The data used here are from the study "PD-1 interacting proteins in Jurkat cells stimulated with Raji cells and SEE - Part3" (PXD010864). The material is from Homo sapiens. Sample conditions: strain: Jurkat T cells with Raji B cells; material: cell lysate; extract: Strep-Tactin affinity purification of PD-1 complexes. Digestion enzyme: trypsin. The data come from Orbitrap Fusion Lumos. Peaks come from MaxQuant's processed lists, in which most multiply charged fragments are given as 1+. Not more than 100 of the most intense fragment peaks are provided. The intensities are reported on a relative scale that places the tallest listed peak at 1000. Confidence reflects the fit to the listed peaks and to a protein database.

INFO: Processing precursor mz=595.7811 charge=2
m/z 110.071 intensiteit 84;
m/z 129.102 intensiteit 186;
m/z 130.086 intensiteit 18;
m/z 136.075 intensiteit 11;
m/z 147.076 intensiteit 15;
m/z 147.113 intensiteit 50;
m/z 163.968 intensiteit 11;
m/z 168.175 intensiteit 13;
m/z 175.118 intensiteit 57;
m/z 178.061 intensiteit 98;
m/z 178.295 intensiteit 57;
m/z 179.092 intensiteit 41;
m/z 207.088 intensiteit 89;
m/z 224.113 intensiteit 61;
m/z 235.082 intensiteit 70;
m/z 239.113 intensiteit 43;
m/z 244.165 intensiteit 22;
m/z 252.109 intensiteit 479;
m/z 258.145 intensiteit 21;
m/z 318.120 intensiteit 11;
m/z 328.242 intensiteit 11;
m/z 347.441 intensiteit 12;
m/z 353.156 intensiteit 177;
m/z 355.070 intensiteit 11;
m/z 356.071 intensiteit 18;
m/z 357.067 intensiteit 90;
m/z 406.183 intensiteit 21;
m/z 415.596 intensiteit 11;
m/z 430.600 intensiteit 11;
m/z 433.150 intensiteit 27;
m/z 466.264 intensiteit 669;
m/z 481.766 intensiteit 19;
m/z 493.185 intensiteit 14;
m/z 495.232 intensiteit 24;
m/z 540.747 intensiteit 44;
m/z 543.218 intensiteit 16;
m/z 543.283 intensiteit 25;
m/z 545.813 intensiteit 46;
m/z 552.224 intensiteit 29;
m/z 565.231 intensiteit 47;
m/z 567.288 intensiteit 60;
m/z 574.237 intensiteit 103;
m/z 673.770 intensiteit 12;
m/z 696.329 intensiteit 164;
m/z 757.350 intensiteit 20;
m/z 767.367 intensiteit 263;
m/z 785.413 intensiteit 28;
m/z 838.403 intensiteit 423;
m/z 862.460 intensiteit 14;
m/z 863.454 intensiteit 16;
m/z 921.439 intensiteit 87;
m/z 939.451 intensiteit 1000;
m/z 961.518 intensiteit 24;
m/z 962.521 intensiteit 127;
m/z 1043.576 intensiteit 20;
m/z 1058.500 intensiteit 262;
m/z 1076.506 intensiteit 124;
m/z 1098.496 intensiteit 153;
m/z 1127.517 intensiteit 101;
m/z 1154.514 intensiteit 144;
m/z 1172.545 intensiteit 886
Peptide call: GH(cam)TAAEASYAR
Certainty: likely
Not ruled out: (cam)-GHTAAEASYAR - unlikely
Localization is not certain.
Taxon: Homo sapiens
Ion assignments for the first candidate: 175.12 (y1 +R), 567.29 (y5), 696.33 (y6 +E), 767.37 (y7 +A), 838.40 (y8 +A), 939.45 (y9 +T), 252.11 (b2 +GH(cam)), 353.16 (b3 +T), 495.23 (b5 +AA), 921.44 (y9-H2O), 406.18 (b4-H2O), 239.11 (b5-H2O 2+), 224.11 (a2), 110.07 (imm. H), 136.08 (imm. Y)